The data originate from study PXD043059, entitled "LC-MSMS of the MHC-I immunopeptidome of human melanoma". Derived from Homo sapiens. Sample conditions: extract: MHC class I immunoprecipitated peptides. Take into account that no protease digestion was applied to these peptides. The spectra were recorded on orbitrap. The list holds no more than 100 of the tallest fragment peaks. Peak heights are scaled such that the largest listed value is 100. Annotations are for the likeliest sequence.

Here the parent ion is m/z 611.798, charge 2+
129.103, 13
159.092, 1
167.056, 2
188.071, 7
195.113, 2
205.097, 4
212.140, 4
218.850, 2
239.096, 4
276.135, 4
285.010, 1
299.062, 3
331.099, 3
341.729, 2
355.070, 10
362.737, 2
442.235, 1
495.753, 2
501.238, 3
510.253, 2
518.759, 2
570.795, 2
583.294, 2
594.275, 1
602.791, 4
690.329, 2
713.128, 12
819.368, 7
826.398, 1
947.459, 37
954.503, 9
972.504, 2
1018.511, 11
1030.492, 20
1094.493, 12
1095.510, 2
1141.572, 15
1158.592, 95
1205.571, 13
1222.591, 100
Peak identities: 159.092: imm W, 205.097: y1, 212.140: b2-CH4SO, 276.135: b2, 501.238: b8-NH3 2+, 602.791: precursor-H2O 2+, 690.329: y5, 819.368: y6, 947.459: b7, 954.503: b8-CH4SO, 1018.511: b8, 1030.492: y8-CH4SO, 1094.493: y8, 1222.591: precursor
Leading candidate: KM(+15.99)KEREEAW
Conf.: confident
Molecular formula: C52H83N15O17S | Theoretical neutral mass: 1221.5812 Da | Share of listed intensity explained: 52% | Cleavages seen: 6 of 8 | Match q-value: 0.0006 | Protein match: Serine/threonine-protein phosphatase 2A 56 kDa regulatory subunit gamma isoform (PPP2R5C, Q13362) | Species: Homo sapiens | Neutral mass: 1221.581 Da | Stretches of unproven order: R5-E7